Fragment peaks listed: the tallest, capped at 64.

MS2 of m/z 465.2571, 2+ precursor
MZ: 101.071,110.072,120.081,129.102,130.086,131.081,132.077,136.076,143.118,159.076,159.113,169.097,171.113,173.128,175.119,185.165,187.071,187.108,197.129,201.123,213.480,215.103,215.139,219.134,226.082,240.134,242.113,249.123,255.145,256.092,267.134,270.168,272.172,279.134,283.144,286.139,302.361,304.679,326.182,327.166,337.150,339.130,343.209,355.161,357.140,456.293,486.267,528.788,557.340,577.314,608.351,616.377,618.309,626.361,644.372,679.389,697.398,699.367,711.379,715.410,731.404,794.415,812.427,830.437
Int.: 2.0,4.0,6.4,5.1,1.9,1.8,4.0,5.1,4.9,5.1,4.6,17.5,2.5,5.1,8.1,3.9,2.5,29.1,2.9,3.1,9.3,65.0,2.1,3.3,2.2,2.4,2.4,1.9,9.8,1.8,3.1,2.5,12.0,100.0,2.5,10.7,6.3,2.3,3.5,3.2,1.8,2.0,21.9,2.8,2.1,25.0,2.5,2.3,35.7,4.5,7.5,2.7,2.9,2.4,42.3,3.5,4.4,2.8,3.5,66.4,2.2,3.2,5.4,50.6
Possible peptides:
1. VDASTLAPR | high
PTMs: none
Molecular formula: C39H68N12O14
Precursor mass error: +2.0 ppm
Intensity explained: 64%
Bond coverage: 8 of 8
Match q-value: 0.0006
Order not fixed by the main ion series: none
Peak annotations: 715.410 -> y7+, 215.103 -> b2+, 830.437 -> y8+, 644.372 -> y6+, 557.340 -> y5+, 187.108 -> a2+, 456.293 -> y4+, 343.209 -> y3+, 169.097 -> internal AP, 272.172 -> y2+, 286.139 -> b3+, 255.145 -> y2-NH3+, 175.119 -> y1+, 812.427 -> y8-H2O+, 159.076 -> internal AS, 697.398 -> y7-H2O+, 326.182 -> y3-NH3+, 197.129 -> internal TL-H2O, 355.161 -> b4-H2O+, 270.168 -> y5-H2O++, 187.071 -> internal DA, 626.361 -> y6-H2O+, 215.139 -> internal TL, 131.081 -> internal AS-CO

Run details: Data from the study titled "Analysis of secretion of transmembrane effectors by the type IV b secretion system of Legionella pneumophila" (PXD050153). Derived from Legionella pneumophila. The digestion used trypsin. Acquisition: HCD on Q Exactive.